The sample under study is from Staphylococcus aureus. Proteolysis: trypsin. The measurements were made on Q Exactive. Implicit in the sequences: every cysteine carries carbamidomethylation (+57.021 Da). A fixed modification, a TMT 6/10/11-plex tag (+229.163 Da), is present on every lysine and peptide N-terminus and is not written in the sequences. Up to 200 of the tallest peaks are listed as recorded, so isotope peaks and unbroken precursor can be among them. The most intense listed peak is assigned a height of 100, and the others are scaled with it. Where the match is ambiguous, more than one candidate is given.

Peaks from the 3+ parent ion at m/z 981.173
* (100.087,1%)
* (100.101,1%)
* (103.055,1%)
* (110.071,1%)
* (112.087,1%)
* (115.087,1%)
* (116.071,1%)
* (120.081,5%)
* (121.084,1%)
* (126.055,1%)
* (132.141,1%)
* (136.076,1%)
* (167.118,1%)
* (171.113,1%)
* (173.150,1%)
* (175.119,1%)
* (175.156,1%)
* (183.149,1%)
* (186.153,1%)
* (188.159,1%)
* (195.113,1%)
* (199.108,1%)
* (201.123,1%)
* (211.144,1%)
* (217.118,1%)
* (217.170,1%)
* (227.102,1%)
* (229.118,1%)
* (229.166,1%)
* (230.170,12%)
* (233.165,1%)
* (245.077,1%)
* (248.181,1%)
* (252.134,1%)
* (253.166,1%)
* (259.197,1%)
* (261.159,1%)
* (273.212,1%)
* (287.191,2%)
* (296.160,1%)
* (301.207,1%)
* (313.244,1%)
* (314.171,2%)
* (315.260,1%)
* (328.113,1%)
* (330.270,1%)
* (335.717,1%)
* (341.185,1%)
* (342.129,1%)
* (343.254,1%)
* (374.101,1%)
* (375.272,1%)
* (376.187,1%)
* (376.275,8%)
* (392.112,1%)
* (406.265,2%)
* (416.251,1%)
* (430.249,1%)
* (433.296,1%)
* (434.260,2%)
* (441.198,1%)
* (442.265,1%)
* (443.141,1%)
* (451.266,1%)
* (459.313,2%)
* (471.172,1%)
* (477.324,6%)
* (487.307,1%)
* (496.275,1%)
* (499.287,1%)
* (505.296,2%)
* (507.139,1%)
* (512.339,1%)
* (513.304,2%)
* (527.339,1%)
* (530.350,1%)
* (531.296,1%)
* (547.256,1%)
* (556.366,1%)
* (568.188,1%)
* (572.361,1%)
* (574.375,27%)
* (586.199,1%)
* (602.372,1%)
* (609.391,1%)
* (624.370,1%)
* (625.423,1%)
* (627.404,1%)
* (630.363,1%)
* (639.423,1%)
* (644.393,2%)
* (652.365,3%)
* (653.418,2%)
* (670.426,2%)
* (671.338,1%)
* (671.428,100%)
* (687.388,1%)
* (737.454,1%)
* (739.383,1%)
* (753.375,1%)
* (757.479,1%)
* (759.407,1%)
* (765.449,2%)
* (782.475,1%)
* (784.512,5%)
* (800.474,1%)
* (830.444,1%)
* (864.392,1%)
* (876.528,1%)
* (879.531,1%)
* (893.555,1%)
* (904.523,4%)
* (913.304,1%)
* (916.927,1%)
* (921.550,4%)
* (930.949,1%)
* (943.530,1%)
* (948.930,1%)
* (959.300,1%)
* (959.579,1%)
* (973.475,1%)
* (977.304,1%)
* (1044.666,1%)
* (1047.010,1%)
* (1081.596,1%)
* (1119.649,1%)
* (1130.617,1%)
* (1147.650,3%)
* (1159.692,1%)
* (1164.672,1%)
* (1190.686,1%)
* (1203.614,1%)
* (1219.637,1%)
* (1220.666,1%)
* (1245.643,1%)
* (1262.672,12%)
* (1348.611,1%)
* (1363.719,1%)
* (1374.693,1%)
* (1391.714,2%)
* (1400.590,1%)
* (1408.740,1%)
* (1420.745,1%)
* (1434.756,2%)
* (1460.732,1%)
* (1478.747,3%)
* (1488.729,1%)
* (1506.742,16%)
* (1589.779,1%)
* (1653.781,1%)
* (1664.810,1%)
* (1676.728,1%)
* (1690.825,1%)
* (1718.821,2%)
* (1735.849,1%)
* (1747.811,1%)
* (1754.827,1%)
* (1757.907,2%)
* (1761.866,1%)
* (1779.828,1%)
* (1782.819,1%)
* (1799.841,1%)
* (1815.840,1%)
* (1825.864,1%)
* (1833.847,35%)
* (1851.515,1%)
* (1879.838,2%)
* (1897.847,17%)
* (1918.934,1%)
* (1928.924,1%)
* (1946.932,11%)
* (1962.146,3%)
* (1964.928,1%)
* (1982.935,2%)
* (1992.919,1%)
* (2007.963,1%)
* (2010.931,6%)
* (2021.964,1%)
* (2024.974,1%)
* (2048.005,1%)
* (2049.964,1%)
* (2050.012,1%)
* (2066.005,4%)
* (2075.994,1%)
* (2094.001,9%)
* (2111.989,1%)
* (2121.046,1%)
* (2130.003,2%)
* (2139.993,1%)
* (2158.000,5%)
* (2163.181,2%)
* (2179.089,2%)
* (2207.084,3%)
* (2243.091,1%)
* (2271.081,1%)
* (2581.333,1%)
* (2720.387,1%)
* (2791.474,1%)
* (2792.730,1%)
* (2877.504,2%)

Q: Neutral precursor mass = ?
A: Using (m/z − 1.00728) × 3, the mass is 2940.497 Da.

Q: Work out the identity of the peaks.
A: 376.275 y1 +K, 477.324 y2 +T, 574.375 y3 +P, 671.428 y4 +P, 784.512 y5 +I, 1044.666 y7 +IF, 1159.692 y8 +D, 287.191 b1 +G, 434.260 b2 +F, 505.296 b3 +A, 652.365 b4 +F, 765.449 b5 +L, 921.550 b6 +R, 1147.650 b8 +PE, 1262.672 b9 +D, 1391.714 b10 +E, 1506.742 b11 +D, 1653.781 b12 +M(+15.99), 1782.819 b13 +E, 1897.847 b14 +D, 2010.931 b15 +I, 2158.000 b16 +F, 2271.081 b17 +I, 459.313 y2-18, 556.366 y3-18, 653.418 y4-18, 416.251 b2-18, 904.523 b6-17, 1130.617 b8-17, 1245.643 b9-17, 1374.693 b10-17, 1488.729 b11-18, 1589.779 b12-64, 1718.821 b13-64, 1833.847 b14-64, 1879.838 b14-18, 1946.932 b15-64, 1992.919 b15-18, 2094.001 b16-64, 2139.993 b16-18, 2207.084 b17-64, 259.197 a1, 406.265 a2, 624.370 a4, 737.454 a5, 893.555 a6, 1119.649 a8, 1363.719 a10, 1478.747 a11, 1754.827 a13, 1982.935 a15, 2130.003 a16, 2243.091 a17, 167.118 internal PP-28, 171.113 internal PT-28, 183.149 internal IP-28, 195.113 internal PP, 199.108 internal PT, 201.123 internal DI-28, 211.144 internal IP, 227.102 internal PE, 229.118 internal DI, 233.165 internal FL-28, 245.077 internal ED, 261.159 internal FL, 296.160 internal PPT, 342.129 internal PED, 374.101 internal EDM(+15.99)-18, 376.187 internal DIF, 392.112 internal EDM(+15.99), 471.172 internal PEDE, 507.139 internal DEDM(+15.99), 586.199 internal PEDED, 112.087 imm(R-17), 120.081 imm(F), 230.170 intact tag, 121.084 imm(F) isotope

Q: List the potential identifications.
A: GFAFLRPEDEDM(+15.99)EDIFIPPTK
ID confidence: firm, 99%